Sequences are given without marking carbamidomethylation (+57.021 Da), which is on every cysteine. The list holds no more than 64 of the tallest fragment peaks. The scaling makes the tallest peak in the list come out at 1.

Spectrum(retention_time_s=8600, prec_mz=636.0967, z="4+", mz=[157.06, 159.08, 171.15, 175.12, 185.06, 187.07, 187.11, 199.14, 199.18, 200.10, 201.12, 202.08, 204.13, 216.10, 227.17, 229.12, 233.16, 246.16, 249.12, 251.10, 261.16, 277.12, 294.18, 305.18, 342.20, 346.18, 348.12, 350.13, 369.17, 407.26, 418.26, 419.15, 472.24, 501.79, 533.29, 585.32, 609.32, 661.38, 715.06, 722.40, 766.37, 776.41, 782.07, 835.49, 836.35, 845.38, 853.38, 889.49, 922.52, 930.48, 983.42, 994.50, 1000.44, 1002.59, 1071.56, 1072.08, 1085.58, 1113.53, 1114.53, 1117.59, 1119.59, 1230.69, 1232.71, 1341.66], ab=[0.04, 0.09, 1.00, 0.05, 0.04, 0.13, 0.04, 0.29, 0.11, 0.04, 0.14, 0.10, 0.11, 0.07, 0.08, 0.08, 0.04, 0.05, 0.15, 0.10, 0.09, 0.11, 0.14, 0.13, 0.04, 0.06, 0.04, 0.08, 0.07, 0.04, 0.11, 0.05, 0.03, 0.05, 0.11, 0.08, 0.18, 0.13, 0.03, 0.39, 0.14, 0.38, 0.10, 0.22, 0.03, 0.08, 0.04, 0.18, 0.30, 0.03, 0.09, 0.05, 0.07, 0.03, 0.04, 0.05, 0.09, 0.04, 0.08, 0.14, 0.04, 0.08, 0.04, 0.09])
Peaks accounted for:
159.08 → internal GT
171.15 → a2
187.11 → y2-NH3
199.14 → b2
199.18 → internal LL-CO
201.12 → y4-NH3(2+)
202.08 → internal SN
204.13 → y2
227.17 → internal LL
229.12 → internal LD
233.16 → internal LF-CO
261.16 → internal LF
305.18 → y3
342.20 → internal LLD
418.26 → y4
472.24 → internal IDKD
501.79 → y9(2+)
533.29 → y5
661.38 → y6
776.41 → y7
889.49 → y8
1002.59 → y9
1071.56 → y19(2+)
1117.59 → y10
1119.59 → y20-H2O(2+)
1230.69 → y11
Interpretation: VVSNGTENHLFLLDLIDKDITGK
Assignment confidence: 0.99
PTMs: none | Chemical formula: C113H185N29O37 | Precursor mass error: +3.6 ppm | Matched intensity: 51% | Bonds covered: 12 of 22 | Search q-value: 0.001

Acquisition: The proteins were cleaved with trypsin. Note that the instrument was Q Exactive.